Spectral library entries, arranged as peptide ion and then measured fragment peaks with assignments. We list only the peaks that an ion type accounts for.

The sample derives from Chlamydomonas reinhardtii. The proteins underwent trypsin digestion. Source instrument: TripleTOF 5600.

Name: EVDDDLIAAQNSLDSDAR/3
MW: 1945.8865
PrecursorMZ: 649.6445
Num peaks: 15
246.158 20 y2
344.144 40 b3
344.149 20 int. DDL
346.089 40 int. DDD
448.216 40 y4
545.233 20 y5-H2O
556.186 20 b5-H2O
563.239 100 y5
676.332 80 y6
687.294 20 b6
763.356 40 y7
860.381 60 y8-NH3
871.413 20 b8
877.401 40 y8
1005.469 20 y9
Est. probability: 0.99